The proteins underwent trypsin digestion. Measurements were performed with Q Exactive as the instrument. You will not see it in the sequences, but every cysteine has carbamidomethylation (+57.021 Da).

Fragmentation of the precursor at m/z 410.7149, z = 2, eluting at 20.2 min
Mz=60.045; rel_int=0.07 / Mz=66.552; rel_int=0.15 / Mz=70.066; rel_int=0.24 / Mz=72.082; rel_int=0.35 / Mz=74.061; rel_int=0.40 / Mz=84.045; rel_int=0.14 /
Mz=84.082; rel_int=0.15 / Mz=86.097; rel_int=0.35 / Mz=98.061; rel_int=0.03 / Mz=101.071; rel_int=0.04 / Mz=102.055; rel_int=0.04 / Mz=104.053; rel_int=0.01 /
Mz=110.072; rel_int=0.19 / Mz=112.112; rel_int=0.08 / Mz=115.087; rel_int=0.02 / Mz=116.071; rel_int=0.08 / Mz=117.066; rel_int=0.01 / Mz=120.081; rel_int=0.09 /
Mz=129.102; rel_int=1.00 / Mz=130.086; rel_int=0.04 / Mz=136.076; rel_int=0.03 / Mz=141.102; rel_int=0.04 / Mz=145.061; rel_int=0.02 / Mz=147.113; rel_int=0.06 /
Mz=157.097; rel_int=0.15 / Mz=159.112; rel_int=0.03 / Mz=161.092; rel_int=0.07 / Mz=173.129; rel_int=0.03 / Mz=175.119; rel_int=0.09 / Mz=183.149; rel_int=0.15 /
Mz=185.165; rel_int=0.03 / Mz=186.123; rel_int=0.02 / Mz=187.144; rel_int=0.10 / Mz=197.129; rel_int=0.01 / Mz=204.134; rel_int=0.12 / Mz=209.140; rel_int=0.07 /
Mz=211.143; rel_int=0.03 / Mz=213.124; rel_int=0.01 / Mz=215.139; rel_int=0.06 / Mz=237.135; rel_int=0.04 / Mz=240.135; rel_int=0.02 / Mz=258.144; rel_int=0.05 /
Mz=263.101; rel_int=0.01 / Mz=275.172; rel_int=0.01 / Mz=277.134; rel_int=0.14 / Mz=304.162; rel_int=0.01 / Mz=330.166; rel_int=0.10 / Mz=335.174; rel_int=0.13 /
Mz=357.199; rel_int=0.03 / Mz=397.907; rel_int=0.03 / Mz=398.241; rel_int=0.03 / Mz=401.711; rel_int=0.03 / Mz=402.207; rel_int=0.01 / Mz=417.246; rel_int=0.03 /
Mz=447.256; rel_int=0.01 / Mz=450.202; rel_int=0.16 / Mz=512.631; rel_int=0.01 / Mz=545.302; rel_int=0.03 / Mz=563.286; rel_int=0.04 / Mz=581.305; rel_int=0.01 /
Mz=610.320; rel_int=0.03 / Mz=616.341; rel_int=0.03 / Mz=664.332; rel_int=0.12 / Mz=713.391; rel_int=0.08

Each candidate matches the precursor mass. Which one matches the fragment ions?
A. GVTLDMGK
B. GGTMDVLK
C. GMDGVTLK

A, sequence GVTLDMGK. b and y ions matched to peaks: 8 for A, 1 for B and 1 for C.

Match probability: 99%
Peaks accounted for:
72.08 → immonium V
74.06 → immonium T
84.08 → immonium K-NH3
86.10 → immonium L/I
104.05 → immonium M
129.10 → a2
130.09 → y1-NH3
147.11 → y1
157.10 → b2
186.12 → y2-H2O
187.14 → int(TL-CO)
197.13 → int(TL-H2O)
204.13 → y2
215.14 → int(TL)
240.14 → b3-H2O
258.14 → b3
330.17 → int(TLD)
335.17 → y3
401.71 → parent-H2O++
450.20 → y4
563.29 → y5
664.33 → y6
Looks chimeric with: TSGSIHVLKPAQLER (4+, m/z 409.73): y1 175.12, y2 304.16, y3 417.25, y4 545.30, y5 616.34, y6 713.39